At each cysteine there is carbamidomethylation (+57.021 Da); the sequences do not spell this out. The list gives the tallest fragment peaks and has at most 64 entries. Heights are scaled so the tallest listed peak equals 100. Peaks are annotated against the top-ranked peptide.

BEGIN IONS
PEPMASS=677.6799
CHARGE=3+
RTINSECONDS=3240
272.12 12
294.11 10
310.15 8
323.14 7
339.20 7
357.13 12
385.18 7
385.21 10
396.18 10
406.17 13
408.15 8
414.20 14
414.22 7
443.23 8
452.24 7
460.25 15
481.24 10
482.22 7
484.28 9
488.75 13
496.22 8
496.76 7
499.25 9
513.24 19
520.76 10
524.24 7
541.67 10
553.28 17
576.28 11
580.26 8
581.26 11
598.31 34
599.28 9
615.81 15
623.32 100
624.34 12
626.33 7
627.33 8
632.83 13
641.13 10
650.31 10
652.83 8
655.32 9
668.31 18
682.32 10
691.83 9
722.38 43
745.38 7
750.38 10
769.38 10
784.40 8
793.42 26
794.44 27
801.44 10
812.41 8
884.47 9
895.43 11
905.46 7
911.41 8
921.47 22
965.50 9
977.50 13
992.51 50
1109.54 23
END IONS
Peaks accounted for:
460.25	y4+
623.32	y5+ +Y
722.38	y6+ +V
793.42	y7+ +A
921.47	y8+ +Q
992.51	y9+ +A
496.76	y9++
272.12	b3+ +GDV
385.21	b4+ +I
499.25	b5+ +N
598.31	b6+ +V
443.23	y4-NH3+
481.24	b5-H2O+
482.22	b5-NH3+
Best candidate: GDVINVNAQQAQAVYQNAK
P(correct): 0.99
Mods: none; Molecular formula: C86H139N27O30; Monoisotopic mass: 2030.0181 Da; Precursor mass error: -0.1 ppm; Intensity explained: 40%; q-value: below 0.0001; Protein: RND family efflux transporter, MFP subunit (SAMN05444388_101683, A0A1M5H362); Location: 103-121; Species: Flavobacterium johnsoniae; Precursor neutral mass: 2030.018 Da

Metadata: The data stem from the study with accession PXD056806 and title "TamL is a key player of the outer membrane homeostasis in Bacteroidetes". Source species: Flavobacterium johnsoniae. The sample: medium: CYE medium. Protein cleavage by trypsin. These spectra were measured on timsTOF Pro.